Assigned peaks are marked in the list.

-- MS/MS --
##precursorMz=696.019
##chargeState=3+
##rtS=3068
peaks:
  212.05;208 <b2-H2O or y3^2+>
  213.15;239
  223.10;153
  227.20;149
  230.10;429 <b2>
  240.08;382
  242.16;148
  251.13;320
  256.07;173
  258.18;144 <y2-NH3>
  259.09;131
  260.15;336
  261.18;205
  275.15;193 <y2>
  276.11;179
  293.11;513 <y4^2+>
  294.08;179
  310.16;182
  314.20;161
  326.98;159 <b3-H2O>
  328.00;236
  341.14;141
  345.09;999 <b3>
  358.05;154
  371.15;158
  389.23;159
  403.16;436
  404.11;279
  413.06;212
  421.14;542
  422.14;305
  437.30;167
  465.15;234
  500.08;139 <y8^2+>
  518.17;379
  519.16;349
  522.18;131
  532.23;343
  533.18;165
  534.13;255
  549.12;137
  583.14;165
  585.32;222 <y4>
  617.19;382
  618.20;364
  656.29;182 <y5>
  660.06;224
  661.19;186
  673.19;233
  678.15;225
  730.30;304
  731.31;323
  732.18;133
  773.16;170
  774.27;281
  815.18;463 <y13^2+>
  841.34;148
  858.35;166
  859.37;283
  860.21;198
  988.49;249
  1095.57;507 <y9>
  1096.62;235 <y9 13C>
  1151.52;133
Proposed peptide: DNDLPWHLPNDLAYFKK
Match probability: 99%
Calculated monoisotopic mass: 2085.0320 Da | Share of listed intensity explained: 27% | Bond coverage: 8 of 16 | Source protein: Dihydrofolate reductase (dfrA, P11045) | Residues: 17-33 | Order not fixed by the main ion series: D1-N2, P5-L8, N10-L12, Y14-F15

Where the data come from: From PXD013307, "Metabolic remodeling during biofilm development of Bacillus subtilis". Species: Bacillus subtilis subsp. subtilis NCIB 3610 = ATCC 6051 = DSM 10. Sample details: strain: NCIB 3610; material: pellicle biofilm cells; time: 32 h. For digestion, trypsin was used. The spectra were recorded with HCD fragmentation. Fragment m/z values are accurate only to about 0.5.